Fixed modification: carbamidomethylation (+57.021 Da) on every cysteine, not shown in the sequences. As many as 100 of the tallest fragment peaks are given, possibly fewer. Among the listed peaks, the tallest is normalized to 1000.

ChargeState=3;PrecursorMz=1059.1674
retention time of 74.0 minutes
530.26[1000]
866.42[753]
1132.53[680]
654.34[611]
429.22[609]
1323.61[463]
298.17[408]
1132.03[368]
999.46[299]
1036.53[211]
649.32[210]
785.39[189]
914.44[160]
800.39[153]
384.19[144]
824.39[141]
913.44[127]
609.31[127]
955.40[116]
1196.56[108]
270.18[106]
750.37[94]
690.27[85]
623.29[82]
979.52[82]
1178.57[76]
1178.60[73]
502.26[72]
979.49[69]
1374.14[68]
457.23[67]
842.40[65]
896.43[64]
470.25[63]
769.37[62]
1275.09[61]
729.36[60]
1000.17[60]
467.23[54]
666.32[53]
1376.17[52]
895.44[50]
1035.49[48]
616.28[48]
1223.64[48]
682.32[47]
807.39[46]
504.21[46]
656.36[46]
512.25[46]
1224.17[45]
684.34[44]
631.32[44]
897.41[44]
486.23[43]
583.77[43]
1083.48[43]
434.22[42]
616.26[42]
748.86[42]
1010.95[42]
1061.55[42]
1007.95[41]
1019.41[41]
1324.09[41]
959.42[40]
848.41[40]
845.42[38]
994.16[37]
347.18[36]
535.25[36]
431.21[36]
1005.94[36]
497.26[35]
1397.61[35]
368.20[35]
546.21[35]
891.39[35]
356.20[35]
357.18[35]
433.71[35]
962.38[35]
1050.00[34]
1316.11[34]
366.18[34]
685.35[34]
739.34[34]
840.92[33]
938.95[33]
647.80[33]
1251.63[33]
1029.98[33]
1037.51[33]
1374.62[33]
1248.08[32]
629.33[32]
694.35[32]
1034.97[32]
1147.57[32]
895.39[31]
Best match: (+42.01)-AALMTPGTGAPPAPGDFSGEGSQGLPDPSPEPK
Certainty: confident, 99%
Runners-up: n/a
PTMs: acetylation on the N-terminus
Monoisotopic mass: 3174.4816 Da
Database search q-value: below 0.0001
Protein match: Thymidine phosphorylase (TYMP, P19971)
Protein positions: 2-34
Taxon: Homo sapiens
Precursor neutral mass: 3174.480 Da
Residues the ladder does not order: A1-L3, P14-G21, S22-Q23, P28-S29, P30-K33
Ion assignments:
270.18	a3
298.17	b3
384.19	internal PGTGA
429.22	b4
433.71	y8++
470.25	y4
504.21	internal PGDFS
512.25	b5-H2O
530.26	b5
535.25	internal PPAPGD
609.31	b6-H2O
654.34	y6
666.32	b7-H2O
684.34	b7
739.34	y15-NH3++
769.37	y7
785.39	b8
824.39	b9-H2O
842.40	b9
848.41	y8-H2O
866.42	y8
895.44	b10-H2O
913.44	b10
979.52	y9
999.46	y20++
1034.97	y21++
1036.53	y10
1132.03	y23++
1132.53	y23++ isotope
1147.57	y11-NH3
1178.60	b13
1251.63	y12
1275.09	y27++
1323.61	y28++
1374.14	y29++

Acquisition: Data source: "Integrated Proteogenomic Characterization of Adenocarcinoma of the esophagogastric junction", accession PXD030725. Organism(s): Homo sapiens. The sample: material: esophagogastric junction tissue. Proteins were subjected to digestion with trypsin. Measurements were performed with autoflex as the instrument.